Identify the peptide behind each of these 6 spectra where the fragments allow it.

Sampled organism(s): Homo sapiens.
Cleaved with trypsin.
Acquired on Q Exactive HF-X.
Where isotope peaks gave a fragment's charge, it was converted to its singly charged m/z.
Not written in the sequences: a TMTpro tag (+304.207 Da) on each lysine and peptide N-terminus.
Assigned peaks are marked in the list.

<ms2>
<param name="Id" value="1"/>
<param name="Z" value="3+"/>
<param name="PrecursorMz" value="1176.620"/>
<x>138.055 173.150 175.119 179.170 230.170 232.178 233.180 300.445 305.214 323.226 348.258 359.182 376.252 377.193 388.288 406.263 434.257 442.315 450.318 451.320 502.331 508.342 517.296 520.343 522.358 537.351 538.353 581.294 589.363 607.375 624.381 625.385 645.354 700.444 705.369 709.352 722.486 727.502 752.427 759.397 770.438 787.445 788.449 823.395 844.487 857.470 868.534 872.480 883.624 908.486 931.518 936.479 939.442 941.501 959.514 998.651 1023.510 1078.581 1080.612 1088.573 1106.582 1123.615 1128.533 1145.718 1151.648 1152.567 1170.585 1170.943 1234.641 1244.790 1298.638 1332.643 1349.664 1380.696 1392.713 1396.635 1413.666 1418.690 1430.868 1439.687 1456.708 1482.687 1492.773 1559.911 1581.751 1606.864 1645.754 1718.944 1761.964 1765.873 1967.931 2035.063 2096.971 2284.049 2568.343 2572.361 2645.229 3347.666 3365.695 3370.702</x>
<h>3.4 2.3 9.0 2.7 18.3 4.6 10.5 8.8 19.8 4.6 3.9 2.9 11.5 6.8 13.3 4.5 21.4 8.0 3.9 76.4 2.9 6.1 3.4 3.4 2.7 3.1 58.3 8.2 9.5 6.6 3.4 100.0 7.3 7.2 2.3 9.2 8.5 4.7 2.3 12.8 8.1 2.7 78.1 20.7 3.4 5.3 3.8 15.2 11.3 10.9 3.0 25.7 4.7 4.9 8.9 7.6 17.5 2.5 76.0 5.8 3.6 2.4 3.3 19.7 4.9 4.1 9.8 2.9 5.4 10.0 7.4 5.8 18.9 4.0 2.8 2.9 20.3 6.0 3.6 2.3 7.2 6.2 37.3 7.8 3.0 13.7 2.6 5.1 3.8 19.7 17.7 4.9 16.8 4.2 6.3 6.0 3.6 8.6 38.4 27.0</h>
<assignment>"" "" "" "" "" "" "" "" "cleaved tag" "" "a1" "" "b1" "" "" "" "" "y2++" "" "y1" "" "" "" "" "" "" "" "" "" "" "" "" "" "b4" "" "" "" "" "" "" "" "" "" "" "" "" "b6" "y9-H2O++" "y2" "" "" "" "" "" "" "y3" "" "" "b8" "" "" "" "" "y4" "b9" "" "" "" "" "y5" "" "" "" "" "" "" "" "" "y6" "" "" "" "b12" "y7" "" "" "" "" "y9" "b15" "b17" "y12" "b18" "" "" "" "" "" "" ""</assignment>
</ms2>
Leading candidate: APARPAPDAPEDTGDSDEWVFDKK picked at isotope +1
Conf.: very high, 99%
Mods: only the fixed ones; Order not shown by the fragments: P2-R4, P5-A6, P7-D8, P10-D12, T13-D15, S16-D17

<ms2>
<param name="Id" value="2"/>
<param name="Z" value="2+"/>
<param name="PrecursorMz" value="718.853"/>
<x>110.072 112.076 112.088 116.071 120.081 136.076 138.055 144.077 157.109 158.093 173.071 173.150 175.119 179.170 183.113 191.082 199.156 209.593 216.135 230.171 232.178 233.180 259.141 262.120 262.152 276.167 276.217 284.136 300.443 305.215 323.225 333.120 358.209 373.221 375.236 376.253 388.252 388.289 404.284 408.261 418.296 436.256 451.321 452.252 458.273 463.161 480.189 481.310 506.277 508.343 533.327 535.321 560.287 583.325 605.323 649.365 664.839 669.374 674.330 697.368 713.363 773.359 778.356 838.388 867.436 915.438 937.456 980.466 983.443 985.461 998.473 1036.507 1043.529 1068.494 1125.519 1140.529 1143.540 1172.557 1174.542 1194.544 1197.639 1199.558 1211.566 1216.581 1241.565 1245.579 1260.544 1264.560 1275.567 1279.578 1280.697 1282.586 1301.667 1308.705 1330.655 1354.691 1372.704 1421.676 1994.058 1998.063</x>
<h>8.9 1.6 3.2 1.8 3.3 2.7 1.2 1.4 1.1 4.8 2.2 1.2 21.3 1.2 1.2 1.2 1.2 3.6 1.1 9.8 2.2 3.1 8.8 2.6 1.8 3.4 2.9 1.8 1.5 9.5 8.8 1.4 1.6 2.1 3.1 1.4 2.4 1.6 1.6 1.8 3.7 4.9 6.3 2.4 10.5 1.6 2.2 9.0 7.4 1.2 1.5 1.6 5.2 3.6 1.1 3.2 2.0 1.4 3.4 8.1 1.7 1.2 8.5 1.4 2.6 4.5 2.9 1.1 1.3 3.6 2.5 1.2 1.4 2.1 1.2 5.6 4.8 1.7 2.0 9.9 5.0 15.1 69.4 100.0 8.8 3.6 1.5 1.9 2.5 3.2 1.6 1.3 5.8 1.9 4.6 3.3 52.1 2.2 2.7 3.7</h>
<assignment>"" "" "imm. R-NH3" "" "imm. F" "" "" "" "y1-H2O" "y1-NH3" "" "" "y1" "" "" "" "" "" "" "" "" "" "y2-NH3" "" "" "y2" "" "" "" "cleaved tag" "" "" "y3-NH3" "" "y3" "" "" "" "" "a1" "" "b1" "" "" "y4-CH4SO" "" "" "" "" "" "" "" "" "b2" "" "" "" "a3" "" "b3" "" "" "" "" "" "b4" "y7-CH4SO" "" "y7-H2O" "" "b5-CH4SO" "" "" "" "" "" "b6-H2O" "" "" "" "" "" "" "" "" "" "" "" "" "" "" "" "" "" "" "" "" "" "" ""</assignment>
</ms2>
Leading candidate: MFNW(+31.99)M(+15.99)VTR
Conf.: very low, 30%
Lower-ranked matches: M(+15.99)FNW(+31.99)MVTR [very low, 10%]
The site of the modification is ambiguous.

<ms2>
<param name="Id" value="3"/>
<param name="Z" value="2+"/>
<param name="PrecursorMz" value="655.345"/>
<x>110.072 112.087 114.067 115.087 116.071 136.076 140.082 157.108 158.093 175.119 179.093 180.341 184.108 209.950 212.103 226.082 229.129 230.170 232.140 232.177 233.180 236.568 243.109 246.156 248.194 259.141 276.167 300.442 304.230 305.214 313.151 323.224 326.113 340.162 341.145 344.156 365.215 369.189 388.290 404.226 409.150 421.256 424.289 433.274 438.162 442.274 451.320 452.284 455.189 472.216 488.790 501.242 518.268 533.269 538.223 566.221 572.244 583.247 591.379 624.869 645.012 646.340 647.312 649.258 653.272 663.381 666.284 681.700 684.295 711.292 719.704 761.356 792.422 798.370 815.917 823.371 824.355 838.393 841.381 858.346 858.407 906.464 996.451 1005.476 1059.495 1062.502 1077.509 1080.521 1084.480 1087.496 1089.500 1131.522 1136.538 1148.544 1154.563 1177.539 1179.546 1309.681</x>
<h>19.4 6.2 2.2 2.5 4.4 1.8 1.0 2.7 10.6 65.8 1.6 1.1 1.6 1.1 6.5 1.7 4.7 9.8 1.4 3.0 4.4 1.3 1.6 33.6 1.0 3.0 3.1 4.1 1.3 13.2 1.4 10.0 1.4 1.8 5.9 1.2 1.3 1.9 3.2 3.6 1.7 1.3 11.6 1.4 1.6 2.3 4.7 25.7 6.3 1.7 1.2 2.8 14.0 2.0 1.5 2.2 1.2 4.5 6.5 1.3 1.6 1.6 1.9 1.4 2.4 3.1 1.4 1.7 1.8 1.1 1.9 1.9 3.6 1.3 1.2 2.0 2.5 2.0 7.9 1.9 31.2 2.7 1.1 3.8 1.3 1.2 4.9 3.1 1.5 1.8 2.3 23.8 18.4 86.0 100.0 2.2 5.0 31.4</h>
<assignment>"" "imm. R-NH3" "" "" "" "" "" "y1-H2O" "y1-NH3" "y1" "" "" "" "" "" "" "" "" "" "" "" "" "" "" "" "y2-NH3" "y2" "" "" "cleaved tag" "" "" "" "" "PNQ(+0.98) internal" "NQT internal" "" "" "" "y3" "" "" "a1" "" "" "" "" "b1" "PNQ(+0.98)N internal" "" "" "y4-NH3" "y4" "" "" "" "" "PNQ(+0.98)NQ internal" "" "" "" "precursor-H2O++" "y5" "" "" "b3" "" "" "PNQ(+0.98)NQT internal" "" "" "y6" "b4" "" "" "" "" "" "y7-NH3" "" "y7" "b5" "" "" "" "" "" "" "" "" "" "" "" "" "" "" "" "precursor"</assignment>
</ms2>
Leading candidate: FPNQ(+0.98)NQTR
Conf.: very high, 99%
Mods: deamidation on Q4; Order not shown by the fragments: none

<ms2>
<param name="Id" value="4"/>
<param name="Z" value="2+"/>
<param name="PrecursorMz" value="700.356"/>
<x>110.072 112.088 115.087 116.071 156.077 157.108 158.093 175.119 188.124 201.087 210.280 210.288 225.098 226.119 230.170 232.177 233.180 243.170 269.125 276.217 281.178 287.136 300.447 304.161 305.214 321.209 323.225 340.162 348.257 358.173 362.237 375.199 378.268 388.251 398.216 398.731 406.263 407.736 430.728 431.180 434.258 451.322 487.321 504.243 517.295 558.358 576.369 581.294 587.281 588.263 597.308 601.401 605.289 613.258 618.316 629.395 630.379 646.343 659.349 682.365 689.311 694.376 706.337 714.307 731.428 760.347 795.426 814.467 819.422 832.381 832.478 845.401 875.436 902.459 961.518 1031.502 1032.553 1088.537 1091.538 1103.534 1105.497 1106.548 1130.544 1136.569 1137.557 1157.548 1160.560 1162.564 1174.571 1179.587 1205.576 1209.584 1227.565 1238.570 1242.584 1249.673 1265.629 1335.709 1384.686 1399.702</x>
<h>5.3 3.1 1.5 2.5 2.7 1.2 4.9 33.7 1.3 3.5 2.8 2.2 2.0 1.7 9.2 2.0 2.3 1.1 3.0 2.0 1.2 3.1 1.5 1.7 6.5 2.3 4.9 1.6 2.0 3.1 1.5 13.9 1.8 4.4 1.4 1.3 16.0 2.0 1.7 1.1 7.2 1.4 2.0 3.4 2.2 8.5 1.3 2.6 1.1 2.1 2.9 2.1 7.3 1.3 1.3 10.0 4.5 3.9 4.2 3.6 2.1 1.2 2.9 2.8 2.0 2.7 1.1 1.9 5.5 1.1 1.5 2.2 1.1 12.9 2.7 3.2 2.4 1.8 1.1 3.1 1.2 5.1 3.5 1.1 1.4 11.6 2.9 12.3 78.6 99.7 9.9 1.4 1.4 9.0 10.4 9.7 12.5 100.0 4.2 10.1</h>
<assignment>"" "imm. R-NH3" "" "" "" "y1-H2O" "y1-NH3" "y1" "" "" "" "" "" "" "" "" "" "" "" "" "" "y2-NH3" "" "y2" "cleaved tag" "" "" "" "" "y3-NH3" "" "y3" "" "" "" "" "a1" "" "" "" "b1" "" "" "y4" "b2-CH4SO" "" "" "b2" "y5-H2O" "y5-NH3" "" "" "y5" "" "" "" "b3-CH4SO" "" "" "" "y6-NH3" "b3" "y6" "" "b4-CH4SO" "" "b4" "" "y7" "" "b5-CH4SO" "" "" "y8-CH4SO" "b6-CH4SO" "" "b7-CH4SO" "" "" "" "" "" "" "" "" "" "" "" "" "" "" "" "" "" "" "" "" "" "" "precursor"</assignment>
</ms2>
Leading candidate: EM(+15.99)LTTQ(+0.98)AER
Conf.: very high, 99%
Mods: oxidation on M2 and deamidation on Q6; Order not shown by the fragments: none

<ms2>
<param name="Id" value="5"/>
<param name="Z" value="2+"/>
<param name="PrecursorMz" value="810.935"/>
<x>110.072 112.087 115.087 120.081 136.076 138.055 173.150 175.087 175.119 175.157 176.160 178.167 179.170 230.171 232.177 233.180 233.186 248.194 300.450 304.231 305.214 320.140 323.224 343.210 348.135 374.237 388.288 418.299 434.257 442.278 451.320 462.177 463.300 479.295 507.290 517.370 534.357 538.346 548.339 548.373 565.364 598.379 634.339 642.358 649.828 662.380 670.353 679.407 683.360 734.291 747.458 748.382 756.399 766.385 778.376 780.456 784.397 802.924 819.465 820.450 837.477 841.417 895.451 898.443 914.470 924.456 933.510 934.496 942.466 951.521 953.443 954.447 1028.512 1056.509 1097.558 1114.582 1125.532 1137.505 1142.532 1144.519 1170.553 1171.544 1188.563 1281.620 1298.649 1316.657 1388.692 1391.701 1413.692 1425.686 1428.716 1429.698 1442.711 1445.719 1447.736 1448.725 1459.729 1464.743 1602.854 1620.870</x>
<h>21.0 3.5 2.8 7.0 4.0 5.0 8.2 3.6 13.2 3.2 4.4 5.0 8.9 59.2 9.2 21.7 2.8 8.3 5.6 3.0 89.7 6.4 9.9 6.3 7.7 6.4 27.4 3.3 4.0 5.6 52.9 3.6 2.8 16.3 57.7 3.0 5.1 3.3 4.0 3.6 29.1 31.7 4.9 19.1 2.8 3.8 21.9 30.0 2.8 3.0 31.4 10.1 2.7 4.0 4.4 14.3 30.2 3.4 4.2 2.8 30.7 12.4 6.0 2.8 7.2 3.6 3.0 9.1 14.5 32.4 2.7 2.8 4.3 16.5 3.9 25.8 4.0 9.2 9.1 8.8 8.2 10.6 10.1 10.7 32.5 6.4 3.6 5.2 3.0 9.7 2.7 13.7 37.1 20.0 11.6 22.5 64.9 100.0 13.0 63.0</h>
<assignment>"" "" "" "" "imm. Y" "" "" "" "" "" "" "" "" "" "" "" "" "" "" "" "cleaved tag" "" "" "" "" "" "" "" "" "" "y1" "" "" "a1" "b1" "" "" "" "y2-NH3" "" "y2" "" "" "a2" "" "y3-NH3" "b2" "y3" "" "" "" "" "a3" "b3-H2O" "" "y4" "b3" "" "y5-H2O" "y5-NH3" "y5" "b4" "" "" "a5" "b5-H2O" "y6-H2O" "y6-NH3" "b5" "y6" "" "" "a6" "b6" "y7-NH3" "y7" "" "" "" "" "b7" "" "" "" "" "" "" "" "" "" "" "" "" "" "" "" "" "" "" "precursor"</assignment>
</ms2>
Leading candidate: W(+15.99)YNGTNNK
Conf.: high, 90%
Mods: oxidation on W1; Order not shown by the fragments: none

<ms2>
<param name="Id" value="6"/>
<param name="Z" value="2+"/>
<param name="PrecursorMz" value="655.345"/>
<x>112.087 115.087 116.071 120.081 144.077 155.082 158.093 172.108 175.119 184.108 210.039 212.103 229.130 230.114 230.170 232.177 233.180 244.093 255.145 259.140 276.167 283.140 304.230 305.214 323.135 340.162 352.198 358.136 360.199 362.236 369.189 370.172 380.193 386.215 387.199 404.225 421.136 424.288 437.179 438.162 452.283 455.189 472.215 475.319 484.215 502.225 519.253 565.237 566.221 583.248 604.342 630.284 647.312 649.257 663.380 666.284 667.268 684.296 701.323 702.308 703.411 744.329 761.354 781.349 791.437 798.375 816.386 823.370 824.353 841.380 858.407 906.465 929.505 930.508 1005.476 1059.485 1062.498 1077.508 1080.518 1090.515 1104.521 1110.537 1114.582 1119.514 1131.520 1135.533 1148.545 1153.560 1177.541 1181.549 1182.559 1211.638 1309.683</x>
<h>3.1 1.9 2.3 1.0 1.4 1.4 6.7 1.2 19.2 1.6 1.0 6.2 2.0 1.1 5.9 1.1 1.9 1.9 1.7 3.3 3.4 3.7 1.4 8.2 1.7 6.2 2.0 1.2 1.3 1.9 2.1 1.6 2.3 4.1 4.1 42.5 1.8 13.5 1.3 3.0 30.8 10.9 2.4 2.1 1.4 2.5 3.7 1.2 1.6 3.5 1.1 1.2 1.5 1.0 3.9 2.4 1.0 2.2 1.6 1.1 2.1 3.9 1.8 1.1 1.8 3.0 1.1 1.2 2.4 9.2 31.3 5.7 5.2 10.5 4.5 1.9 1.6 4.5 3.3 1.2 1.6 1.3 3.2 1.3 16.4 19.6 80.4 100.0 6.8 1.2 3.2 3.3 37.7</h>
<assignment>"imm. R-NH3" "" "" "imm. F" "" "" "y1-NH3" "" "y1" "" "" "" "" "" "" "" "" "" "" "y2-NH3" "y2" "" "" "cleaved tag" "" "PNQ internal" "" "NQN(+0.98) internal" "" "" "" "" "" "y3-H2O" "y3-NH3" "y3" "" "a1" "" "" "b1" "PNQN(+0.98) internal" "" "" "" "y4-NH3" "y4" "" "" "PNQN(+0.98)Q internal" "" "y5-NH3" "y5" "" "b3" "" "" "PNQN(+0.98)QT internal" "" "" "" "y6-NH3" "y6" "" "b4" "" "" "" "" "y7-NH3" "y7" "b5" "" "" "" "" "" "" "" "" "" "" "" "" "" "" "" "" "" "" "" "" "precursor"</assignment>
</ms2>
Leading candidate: FPNQN(+0.98)QTR
Conf.: very high, 99%
Mods: deamidation on N5; Order not shown by the fragments: none